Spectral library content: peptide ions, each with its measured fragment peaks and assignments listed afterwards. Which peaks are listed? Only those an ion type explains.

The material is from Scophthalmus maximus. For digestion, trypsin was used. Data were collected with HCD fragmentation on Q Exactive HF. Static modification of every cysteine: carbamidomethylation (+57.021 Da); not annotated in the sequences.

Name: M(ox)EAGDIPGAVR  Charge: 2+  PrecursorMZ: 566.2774
143.118|19[internal AV-CO] 171.114|9[internal AV] 175.119|56[y1] 226.119|11[internal PGA] 249.091|37[a2] 258.110|7[internal EAG]
259.075|16[b2-H2O] 277.085|47[b2] 284.123|7[b3-CH4SO] 348.121|33[b3] 482.269|7[y5-NH3] 499.298|100[y5]
520.167|12[b5] 557.275|12[parent-H2O 2+] 557.775|14[parent-H2O 2+ 13C] 612.384|46[y6] 727.409|17[y7] 784.432|70[y8]
855.469|87[y9] 984.508|11[y10]
Reliability: near certain

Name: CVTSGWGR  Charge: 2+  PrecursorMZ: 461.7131
133.043|11[a1] 158.093|1[y1-NH3] 159.092|2[immonium W] 173.129|3[internal VT-CO] 175.119|6[y1] 201.124|2[internal VT]
232.112|80[a2] 232.138|4[y2] 260.106|14[b2] 343.145|2[b3-H2O] 361.153|4[b3] 418.220|3[y3]
452.709|6[parent-H2O 2+] 453.204|4[parent-NH3 2+] 475.241|12[y4] 562.274|20[y5] 645.315|3[y6-H2O] 663.321|100[y6]
762.390|7[y7]
Reliability: near certain

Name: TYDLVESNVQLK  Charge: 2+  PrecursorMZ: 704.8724
129.102|14[y1-H2O] 130.086|6[y1-NH3] 136.076|15[immonium Y] 147.113|14[y1] 201.123|16[internal DL-CO] 229.118|9[internal DL]
237.123|100[a2] 260.197|8[y2] 265.118|26[b2] 279.098|6[internal YD] 341.216|4[internal VQL] 371.231|5[y3-NH3]
380.145|83[b3] 388.255|11[y3] 392.183|4[internal YDL] 465.233|9[a4] 487.324|5[y4] 493.230|17[b4]
564.307|4[a5] 574.291|4[b5-H2O] 592.301|4[b5] 601.366|7[y5] 688.402|27[y6] 696.353|5[parent-NH3 2+]
799.435|6[y7-H2O] 800.418|4[y7-NH3] 817.441|78[y7] 916.510|61[y8] 1029.596|20[y9] 1144.621|58[y10]
Reliability: near certain

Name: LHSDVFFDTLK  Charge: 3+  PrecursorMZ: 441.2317
110.071|6[immonium H] 120.081|100[immonium F] 129.102|16[y1-H2O] 130.086|11[y1-NH3] 147.113|23[y1] 187.144|2[internal TL-CO]
215.141|2[internal TL] 225.097|2[internal HS] 242.187|2[y2-H2O] 251.151|11[b2] 260.197|10[y2] 263.104|4[internal FD]
267.150|3[internal FF-CO] 295.142|2[internal FF] 312.173|3[y5 2+] 340.125|2[internal HSD] 346.142|3[internal FDT-H2O] 361.246|7[y3]
364.151|5[internal FDT] 453.208|16[b4] 476.272|14[y4] 524.280|9[a5] 534.268|2[b5-H2O] 552.278|23[b5]
623.339|29[y5] 671.355|2[a6] 699.344|6[b6] 770.414|5[y6]
Reliability: near certain